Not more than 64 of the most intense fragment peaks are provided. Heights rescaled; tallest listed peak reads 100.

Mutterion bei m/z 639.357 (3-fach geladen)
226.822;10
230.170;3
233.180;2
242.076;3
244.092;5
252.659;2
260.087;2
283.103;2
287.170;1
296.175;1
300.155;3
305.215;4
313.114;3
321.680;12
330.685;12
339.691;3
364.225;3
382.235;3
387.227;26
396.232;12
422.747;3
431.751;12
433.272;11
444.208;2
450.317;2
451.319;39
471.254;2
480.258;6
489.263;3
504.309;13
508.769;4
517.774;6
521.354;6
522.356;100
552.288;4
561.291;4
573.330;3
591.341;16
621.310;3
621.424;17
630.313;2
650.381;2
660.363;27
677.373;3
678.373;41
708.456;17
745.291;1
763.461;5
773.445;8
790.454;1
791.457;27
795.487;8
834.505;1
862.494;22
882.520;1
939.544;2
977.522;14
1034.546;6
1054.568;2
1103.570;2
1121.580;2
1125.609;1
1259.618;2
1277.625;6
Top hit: [+304.2071]-QASSLADGSSSVAK[+304.2071]
Estimated probability: 0.99
Also possible: none found
Modifications: a TMTpro tag on the N-terminus and a TMTpro tag on K14
Formula: C68[13C]14H140N18[15N]4O29
Calculated monoisotopic mass: 1915.0508 Da
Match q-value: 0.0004
Species: Bdellovibrio bacteriovorus
Ion assignments: 522.36 [y(2)], 678.37 [b(4)], 451.32 [y(1)], 791.46 [b(5)], 660.36 [b(4)-H2O], 862.49 [b(6)], 621.42 [y(3)], 708.46 [y(4)], 591.34 [b(3)], 977.52 [b(7)], 504.31 [b(2)], 433.27 [b(1)], 795.49 [y(5)], 773.45 [b(5)-H2O], 1277.63 [b(11)-H2O], 1034.55 [b(8)], 244.09 [internal ADG], 763.46 [a(5)], 305.22 [whole tag], 573.33 [b(3)-H2O], 300.16 [internal LAD], 242.08 [internal DGS-H2O], 1121.58 [b(9)], 260.09 [internal DGS], 1103.57 [b(9)-H2O], 939.54 [y(7)], 1054.57 [y(8)], 650.38 [a(4)], 882.52 [y(6)], 1125.61 [y(9)], 834.51 [a(6)]

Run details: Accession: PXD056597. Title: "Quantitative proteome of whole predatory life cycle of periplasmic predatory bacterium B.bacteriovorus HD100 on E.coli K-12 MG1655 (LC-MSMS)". The biological material was derived from Bdellovibrio bacteriovorus HD100. Experimental condition: strain: HD100 and K-12 MG1655; material: cell pellet; genotype: wild type; medium: Ca/HEPES buffer. The digest was prepared with trypsin. Spectra were acquired on Orbitrap Fusion Lumos.